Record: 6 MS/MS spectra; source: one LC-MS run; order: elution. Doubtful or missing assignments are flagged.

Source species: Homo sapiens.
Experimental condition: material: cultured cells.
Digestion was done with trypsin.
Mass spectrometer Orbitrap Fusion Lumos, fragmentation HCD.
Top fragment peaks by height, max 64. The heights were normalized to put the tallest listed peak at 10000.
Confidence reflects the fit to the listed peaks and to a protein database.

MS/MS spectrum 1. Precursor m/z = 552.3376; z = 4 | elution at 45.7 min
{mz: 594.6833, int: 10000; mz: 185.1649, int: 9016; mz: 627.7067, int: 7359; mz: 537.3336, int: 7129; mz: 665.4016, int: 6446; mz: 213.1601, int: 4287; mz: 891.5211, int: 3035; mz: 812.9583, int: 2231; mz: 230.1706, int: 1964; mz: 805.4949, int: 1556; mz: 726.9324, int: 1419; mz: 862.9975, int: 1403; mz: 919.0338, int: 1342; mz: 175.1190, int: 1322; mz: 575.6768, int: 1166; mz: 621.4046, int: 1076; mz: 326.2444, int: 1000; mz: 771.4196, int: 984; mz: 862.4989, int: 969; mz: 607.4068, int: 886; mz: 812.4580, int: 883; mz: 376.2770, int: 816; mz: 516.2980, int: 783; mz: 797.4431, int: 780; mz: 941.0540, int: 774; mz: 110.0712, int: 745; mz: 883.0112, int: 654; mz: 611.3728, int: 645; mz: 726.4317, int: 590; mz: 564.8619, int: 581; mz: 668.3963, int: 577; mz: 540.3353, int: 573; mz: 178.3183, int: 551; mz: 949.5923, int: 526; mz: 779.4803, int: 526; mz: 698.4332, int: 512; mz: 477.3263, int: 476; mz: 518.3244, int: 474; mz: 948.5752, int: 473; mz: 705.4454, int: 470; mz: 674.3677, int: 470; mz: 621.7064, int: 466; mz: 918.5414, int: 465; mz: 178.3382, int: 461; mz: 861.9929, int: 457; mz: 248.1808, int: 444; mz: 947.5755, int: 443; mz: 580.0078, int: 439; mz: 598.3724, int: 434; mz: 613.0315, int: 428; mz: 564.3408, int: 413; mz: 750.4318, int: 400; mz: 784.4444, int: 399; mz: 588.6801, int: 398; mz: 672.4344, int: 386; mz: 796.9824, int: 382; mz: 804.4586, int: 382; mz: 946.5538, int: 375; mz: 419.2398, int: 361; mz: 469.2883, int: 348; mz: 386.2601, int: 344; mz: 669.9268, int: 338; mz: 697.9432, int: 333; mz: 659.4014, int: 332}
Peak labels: y1 +R = 175.12 | y8++ = 697.94 | y10+++ +GT = 518.32 | y11++ +G = 805.49 | y11+++ = 537.33 | y12+++ +D = 575.68 | y13++ +G = 891.52 | y13+++ = 594.68 | y14++ +V = 941.05 | y14+++ = 627.71 | y15+++ +L = 665.40 | b2 +LV = 213.16 | b3 +L = 326.24 | b9 = 812.46 | y11-NH3++ = 796.98 | y13-NH3++ = 883.01 | a2 = 185.16 | intact tag = 230.17
Peptide: LVLVGDGGTGK(tmt)TTFVK(tmt)R (confidence 99%)
Modified residues: a TMT 6/10/11-plex tag on K11 and a TMT 6/10/11-plex tag on K16
Matched intensity: 67%
Bonds covered: 8 of 16
From protein: GTP-binding nuclear protein Ran (RAN, P62826)
Neutral mass: 2205.321 Da

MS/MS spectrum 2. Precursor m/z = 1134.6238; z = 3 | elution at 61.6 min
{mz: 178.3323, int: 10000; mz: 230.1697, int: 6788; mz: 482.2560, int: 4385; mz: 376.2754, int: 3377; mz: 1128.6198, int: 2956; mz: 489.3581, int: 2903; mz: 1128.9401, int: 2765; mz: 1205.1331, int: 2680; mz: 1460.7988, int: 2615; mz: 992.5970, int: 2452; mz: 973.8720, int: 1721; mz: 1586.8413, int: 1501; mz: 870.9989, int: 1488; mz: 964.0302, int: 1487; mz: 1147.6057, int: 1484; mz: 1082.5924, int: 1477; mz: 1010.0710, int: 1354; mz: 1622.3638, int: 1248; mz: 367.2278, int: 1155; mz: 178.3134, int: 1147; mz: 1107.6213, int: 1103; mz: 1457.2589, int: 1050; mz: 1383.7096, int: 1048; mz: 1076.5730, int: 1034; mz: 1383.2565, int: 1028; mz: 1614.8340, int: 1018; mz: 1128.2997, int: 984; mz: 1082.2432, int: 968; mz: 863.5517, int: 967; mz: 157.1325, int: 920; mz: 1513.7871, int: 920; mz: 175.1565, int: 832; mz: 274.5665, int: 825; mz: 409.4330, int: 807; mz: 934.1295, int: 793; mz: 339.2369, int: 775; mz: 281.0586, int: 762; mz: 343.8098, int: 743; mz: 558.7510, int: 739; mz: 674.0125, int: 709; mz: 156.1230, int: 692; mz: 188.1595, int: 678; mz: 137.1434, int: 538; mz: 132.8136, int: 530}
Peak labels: y1 +K(tmt) = 376.28 | y2 +L = 489.36 | y5 +NFI = 863.55 | y6 +E = 992.60 | y7 +D = 1107.62 | y10++ +K(tmt)FE = 871.00 | y12++ +GE = 964.03 | y20+++ = 973.87 | b1 +(tmt)-H = 367.23 | b2 +N(deam) = 482.26 | b16++ = 1205.13 | a1 = 339.24 | p-NH3+++ = 1128.62 | intact tag = 230.17
Peptide: (tmt)-HN(deam)GTGGK(tmt)SIYGEK(tmt)FEDENFILK(tmt) selected as M+1 (confidence 90%)
Modified residues: a TMT 6/10/11-plex tag on the N-terminus, deamidation on N2, a TMT 6/10/11-plex tag on K7, a TMT 6/10/11-plex tag on K13 and a TMT 6/10/11-plex tag on K22
Matched intensity: 45%
Bonds covered: 9 of 21
From protein: Peptidyl-prolyl cis-trans isomerase A (PPIA, P62937)
Neutral mass: 3400.850 Da (M+1 peak)

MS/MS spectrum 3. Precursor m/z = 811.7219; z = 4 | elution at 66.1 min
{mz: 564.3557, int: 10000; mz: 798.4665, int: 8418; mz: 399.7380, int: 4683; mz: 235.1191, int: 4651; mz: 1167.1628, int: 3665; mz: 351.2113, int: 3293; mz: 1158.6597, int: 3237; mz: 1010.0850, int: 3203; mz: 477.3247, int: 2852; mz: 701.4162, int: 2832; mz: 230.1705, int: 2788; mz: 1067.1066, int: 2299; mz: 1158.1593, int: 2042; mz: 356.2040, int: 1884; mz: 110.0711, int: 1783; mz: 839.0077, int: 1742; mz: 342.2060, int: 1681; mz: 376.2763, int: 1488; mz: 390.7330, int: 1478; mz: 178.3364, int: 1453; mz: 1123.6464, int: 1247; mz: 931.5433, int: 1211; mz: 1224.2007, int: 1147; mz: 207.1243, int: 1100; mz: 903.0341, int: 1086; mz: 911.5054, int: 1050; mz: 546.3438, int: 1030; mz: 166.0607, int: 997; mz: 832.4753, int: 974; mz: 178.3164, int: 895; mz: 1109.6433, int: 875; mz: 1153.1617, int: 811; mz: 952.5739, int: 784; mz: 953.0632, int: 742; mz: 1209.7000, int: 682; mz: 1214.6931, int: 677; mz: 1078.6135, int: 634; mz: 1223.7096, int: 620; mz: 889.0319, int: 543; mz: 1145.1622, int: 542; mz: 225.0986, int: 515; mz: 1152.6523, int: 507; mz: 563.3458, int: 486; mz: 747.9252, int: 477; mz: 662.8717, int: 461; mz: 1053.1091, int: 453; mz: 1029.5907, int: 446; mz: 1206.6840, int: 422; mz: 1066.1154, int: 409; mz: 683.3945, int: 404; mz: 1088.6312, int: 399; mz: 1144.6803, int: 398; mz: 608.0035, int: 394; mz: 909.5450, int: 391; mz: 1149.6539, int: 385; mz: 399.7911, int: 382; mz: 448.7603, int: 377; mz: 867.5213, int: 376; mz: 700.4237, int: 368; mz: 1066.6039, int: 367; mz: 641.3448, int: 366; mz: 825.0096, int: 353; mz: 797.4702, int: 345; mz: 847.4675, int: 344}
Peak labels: y1 +K(tmt) = 376.28 | y2 +T = 477.32 | y3 +S = 564.36 | y4 +H = 701.42 | y4++ = 351.21 | y5 +P = 798.47 | y5++ = 399.74 | b6 = 832.48 | b7 +V = 931.54 | b8 +F = 1078.61 | b12++ = 839.01 | b13++ +G = 867.52 | b14++ +A = 903.03 | b15++ +V = 952.57 | b16++ +D = 1010.09 | b18++ +GG = 1067.11 | b19++ +L = 1123.65 | b20++ +S = 1167.16 | b21++ +I = 1223.71 | y3-H2O = 546.34 | y4-H2O++ = 342.21 | y5-H2O++ = 390.73 | b17-H2O++ = 1029.59 | b20-H2O++ = 1158.16 | b20-NH3++ = 1158.66 | b21-H2O++ = 1214.69 | internal-PH-CO = 207.12 | internal-HS = 225.10 | internal-PH = 235.12 | imm(H) = 110.07 | intact tag = 230.17 | b21++ iso1 = 1224.20
Peptide: TTTGNK(tmt)VFGALK(tmt)GAVDGGLSIPHSTK(tmt) (confidence 99%)
Modified residues: a TMT 6/10/11-plex tag on K6, a TMT 6/10/11-plex tag on K12 and a TMT 6/10/11-plex tag on K26
Matched intensity: 80%
Bonds covered: 16 of 25
From protein: Large ribosomal subunit protein uL18 (RPL5, P46777)
Neutral mass: 3242.858 Da

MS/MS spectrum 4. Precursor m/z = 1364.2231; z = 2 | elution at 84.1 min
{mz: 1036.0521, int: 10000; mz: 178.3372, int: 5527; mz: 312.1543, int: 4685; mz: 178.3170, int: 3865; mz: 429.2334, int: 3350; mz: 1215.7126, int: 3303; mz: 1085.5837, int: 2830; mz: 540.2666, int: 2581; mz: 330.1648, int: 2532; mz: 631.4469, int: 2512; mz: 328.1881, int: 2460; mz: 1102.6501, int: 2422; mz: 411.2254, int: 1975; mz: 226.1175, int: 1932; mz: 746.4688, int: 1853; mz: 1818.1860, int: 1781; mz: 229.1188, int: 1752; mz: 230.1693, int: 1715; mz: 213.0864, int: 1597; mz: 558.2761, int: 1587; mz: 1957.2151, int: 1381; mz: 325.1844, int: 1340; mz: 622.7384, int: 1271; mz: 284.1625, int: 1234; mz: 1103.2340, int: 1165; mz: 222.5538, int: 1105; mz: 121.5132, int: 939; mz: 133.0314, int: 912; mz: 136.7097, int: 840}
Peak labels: y3 +VK(tmt)R = 631.45 | y4 +D = 746.47 | y8 = 1102.65 | y9 +I = 1215.71 | y16++ = 1036.05 | y17++ +V = 1085.58 | b3 +ETV = 330.16 | b4 +V = 429.23 | b5 +E = 558.28 | b2-H2O = 213.09 | b3-H2O = 312.15 | b4-H2O = 411.23 | b5-H2O = 540.27 | internal-PQ = 226.12 | internal-VE = 229.12 | internal-VPQ = 325.18 | internal-VVE = 328.19 | intact tag = 230.17
Peptide: ETVVEVPQVTWEDIGGLEDVK(tmt)R (confidence 90%)
Modified residues: a TMT 6/10/11-plex tag on K21
Matched intensity: 72%
Bonds covered: 8 of 21
From protein: Transitional endoplasmic reticulum ATPase (VCP, P55072)
Neutral mass: 2726.432 Da

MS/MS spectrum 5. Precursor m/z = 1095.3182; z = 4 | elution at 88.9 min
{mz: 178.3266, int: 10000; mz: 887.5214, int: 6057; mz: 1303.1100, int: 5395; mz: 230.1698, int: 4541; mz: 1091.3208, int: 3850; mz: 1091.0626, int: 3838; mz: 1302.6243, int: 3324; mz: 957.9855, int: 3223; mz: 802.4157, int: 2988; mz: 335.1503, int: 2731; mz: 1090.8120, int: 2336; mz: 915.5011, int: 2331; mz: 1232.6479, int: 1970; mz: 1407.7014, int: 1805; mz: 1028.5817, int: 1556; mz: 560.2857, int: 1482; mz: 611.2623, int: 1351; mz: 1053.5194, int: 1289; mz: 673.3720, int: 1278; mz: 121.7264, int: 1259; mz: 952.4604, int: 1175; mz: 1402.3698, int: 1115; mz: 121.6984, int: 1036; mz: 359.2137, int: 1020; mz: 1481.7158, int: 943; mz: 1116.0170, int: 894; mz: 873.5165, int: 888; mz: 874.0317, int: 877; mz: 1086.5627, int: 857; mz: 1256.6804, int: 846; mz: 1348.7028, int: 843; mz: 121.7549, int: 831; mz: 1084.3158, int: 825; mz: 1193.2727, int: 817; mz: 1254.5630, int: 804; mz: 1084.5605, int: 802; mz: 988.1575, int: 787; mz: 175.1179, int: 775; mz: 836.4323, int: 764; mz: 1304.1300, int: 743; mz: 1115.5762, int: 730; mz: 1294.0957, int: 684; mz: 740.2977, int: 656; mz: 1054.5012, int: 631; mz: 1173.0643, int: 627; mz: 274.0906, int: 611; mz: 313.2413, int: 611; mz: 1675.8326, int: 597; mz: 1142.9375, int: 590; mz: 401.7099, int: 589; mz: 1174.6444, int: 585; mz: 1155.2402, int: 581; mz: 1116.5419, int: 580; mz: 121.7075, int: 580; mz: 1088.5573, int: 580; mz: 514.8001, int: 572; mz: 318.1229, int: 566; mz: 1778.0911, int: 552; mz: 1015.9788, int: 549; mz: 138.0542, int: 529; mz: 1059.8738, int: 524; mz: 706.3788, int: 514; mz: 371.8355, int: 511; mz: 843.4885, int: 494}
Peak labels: y1 +R = 175.12 | y2 +C(cam) = 335.15 | y4 +FE = 611.26 | y5 +E = 740.30 | y7 +IV = 952.46 | y8 +T = 1053.52 | y11++ +NFK(tmt) = 836.43 | y13++ +NE = 957.99 | y19++ = 1302.62 | b1 +(tmt)-E = 359.21 | b3 +NS = 560.29 | b4 +I = 673.37 | b5 +E = 802.42 | b6 +I = 915.50 | b7 +L = 1028.58 | b12++ = 887.52 | b17++ = 1174.64 | y2-NH3 = 318.12 | y19-NH3++ = 1294.10 | p-NH3++++ = 1090.81 | intact tag = 230.17 | p-NH3++++ iso1 = 1091.06 | p-NH3++++ iso2 = 1091.32
Peptide: (tmt)-ENSIEILSSTIK(tmt)PYNAEDNENFK(tmt)TIVEFEC(cam)R selected as M+1 (confidence 40%); (tmt)-ENSIEILSSTIK(tmt)PYN(deam)AEDNENFK(tmt)TIVEFEC(cam)R (confidence 30%); something unlisted (confidence 30%)
Neutral mass: 4377.244 Da (M+1 peak)

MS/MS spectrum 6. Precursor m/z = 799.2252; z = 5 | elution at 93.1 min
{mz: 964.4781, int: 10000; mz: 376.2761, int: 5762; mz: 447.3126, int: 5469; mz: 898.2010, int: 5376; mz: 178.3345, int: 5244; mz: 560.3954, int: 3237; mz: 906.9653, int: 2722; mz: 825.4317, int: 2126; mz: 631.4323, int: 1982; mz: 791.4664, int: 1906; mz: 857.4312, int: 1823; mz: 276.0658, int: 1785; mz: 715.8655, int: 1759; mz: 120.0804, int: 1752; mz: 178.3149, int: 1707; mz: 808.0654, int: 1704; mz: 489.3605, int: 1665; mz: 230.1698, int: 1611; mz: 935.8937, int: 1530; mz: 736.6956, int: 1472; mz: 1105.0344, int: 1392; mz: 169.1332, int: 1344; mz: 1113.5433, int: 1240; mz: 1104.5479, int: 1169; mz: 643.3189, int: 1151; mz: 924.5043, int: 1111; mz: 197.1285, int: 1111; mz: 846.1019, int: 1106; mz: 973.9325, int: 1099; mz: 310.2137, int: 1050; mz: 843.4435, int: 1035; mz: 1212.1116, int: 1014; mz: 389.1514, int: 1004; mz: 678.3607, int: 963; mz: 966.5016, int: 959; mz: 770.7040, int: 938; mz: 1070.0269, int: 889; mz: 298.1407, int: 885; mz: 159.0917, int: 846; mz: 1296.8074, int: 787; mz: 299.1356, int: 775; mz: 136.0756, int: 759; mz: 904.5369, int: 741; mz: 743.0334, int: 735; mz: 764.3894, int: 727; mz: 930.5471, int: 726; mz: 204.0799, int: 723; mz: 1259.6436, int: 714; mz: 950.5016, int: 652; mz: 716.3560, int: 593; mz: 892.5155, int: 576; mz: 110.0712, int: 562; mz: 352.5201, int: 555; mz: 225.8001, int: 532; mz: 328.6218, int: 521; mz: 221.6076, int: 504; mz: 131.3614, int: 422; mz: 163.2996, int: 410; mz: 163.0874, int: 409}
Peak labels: y1 +K(tmt) = 376.28 | y2 +A = 447.31 | y3 +L = 560.40 | y4 +A = 631.43 | y5 +C(cam) = 791.47 | b11++ = 715.87 | b12++ +P = 764.39 | b13++ +W = 857.43 | b14++ +V = 906.97 | b15++ +D = 964.48 | b15+++ = 643.32 | b17++ +PN = 1070.03 | b18++ +S = 1113.54 | b20+++ +PV = 808.07 | b18-NH3++ = 1105.03 | b21-NH3++ = 1259.64 | internal-PV-CO = 169.13 | internal-PV = 197.13 | internal-PNS = 299.14 | internal-PVL = 310.21 | imm(H) = 110.07 | imm(Y) = 136.08 | imm(W) = 159.09 | intact tag = 230.17
Peptide: (tmt)-AYSALGSHREEPWVDPNSPVLLEDPVLC(cam)ALAK(tmt) (confidence 90%)
Modified residues: a TMT 6/10/11-plex tag on the N-terminus, carbamidomethylation on C28 and a TMT 6/10/11-plex tag on K32
Matched intensity: 54%
Bonds covered: 13 of 31
Neutral mass: 3991.090 Da